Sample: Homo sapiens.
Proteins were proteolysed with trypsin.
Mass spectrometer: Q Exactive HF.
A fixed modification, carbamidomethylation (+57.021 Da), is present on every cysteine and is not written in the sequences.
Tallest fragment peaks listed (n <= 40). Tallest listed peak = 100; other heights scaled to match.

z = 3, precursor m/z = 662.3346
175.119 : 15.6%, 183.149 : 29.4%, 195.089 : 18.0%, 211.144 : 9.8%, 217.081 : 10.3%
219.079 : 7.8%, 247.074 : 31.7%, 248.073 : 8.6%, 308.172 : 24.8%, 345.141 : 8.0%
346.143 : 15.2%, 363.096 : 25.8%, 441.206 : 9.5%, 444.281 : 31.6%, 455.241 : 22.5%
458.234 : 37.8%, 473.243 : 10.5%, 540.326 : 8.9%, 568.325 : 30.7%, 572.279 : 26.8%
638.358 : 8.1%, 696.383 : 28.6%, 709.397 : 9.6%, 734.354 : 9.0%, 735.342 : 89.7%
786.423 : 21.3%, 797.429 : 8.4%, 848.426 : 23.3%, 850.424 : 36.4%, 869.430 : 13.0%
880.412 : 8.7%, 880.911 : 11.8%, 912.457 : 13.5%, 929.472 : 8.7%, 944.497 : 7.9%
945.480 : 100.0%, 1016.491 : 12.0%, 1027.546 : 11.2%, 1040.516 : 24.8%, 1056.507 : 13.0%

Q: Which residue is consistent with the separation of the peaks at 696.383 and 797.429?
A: The gap equals 101.046 and corresponds to threonine (T), which has a residue mass of 101.048.

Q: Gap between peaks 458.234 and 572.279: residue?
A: The interval measures 114.045 and matches asparagine (N), residue mass 114.043.

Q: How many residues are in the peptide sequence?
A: 17 residues in total.

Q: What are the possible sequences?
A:
#1 GHLFLQTDQPIYNPGQ[Deamidated]R [95%]

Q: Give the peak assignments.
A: y8 (945.480); y6 (735.342); y4 (458.234); b5 (568.325); int. PI-CO (183.149); b6 (696.383); y5 (572.279); b3 (308.172); b9 (1040.516); y7 (848.426); b4 (455.241); b2 (195.089); y1 (175.119); b8 (912.457); y9-NH3 (1056.507); y8 2+ (473.243); int. TD (217.081); int. PI (211.144); y4-NH3 (441.206); a5 (540.326); b7 (797.429); int. QTD (345.141)